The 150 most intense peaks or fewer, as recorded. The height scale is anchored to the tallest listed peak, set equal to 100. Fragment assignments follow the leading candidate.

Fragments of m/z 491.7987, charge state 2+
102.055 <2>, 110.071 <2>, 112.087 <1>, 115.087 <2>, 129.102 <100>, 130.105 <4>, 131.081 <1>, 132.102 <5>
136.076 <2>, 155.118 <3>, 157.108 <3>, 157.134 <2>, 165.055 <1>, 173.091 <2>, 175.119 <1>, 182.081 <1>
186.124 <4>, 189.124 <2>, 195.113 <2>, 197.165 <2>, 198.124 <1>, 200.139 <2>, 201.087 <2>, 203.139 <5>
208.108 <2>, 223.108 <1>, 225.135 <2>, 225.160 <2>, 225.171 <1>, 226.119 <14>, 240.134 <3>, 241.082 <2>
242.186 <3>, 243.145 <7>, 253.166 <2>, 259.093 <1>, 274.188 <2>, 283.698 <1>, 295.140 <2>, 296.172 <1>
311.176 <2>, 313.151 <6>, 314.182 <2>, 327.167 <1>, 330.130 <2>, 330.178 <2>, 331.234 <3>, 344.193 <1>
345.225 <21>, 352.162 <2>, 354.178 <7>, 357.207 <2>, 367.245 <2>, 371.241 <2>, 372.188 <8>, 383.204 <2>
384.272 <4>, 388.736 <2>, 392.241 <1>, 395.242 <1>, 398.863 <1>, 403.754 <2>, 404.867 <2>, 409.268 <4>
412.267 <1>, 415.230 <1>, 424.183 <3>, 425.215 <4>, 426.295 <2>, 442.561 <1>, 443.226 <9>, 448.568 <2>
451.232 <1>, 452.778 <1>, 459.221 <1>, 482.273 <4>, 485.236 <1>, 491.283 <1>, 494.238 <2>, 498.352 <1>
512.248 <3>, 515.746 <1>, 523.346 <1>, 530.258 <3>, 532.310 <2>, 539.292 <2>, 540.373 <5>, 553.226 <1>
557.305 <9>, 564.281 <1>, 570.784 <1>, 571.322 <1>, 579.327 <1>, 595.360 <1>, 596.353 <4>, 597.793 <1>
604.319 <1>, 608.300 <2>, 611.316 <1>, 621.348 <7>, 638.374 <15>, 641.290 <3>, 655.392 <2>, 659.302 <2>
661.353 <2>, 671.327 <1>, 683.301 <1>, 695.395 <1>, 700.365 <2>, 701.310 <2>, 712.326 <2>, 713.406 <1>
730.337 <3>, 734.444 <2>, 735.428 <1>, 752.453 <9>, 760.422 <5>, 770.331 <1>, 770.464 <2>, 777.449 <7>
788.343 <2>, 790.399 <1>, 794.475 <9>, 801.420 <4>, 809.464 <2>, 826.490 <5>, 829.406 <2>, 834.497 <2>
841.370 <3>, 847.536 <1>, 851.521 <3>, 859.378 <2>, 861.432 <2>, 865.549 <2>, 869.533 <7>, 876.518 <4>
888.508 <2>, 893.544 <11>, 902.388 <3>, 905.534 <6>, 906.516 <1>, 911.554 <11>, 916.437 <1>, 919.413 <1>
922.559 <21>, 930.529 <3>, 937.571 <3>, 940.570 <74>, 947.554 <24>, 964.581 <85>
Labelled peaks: 345.225 y3+ | 638.374 b5+ | 893.544 b7+ | 794.475 b6+ | 557.305 y5+ | 443.226 y4-NH3+ | 621.348 b5-NH3+ | 777.449 b6-NH3+ | 826.490 y7+ | 876.518 b7-NH3+ | 409.268 b3-NH3+ | 426.295 b3+ | 357.207 y6++ | 388.736 b6-H2O++ | 311.176 b5-NH3++ | 253.166 b2-NH3+ | 189.124 y2+ | 539.292 y5-H2O+ | 809.464 y7-NH3+ | 865.549 a7+ | 112.087 Imm-R-NH3 | 695.395 y6-H2O+ | 523.346 b4+ | 713.406 y6+
Putative IDs:
1) RLRPDRVA: high
Mods: none
Theoretical neutral mass: 981.5832 Da
Explained intensity: 17%
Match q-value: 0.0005
Source protein: Probable aconitate hydratase, mitochondrial (aco-2, P34455)
Neutral mass: 981.583 Da

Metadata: The origin of the sample is Caenorhabditis elegans. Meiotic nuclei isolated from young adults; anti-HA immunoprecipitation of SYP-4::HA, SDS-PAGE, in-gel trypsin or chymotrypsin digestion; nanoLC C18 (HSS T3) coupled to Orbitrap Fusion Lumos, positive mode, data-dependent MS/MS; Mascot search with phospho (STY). Digestion enzyme: chymotrypsin.